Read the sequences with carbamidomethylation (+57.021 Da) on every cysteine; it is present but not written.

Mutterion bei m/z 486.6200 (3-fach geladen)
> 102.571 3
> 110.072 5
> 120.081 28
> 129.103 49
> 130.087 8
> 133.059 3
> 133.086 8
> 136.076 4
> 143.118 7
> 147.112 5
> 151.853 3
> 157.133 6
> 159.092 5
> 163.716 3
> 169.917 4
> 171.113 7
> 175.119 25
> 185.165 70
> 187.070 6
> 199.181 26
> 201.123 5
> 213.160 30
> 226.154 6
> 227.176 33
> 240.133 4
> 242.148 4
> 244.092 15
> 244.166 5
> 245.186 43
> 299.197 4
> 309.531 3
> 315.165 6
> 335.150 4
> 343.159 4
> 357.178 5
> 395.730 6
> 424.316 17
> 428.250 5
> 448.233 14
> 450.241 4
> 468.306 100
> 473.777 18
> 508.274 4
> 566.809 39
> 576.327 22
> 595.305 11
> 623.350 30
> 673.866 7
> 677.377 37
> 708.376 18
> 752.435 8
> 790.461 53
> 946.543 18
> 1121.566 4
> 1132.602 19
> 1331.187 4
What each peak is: {"y1": 175.119, "y2": 335.150, "y3": 448.233, "y4": 576.327, "y5": 677.377, "y6": 790.461, "y6++": 395.730, "y8": 946.543, "y8++": 473.777, "y10": 1132.602, "y10++": 566.809, "y11++": 623.350, "b2": 213.160, "a2": 185.165, "internal IG-CO": 143.118, "internal IG": 171.113, "internal GE": 187.070, "internal LI-CO": 199.181, "internal LI": 227.176, "internal GEG": 244.092, "internal GEGV": 343.159, "internal IGEG": 357.178}
Peptide: VLIGEGVLTKLCR [almost certain]
Mods: only the fixed ones | Share of listed intensity explained: 55% | Bonds covered: 9 of 12 | Taxon: Homo sapiens | Observed mass: 1456.838 Da | Order not fixed by the main ion series: V1-L2, G4-E5, G6-V7

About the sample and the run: Taxon: Homo sapiens. Sample conditions: material: peripheral blood mononuclear cells; treatment: inflammatory stimulation plus dexamethasone; extract: cytoplasmic proteins. Cleaved with trypsin. The experiment used HCD for fragmentation.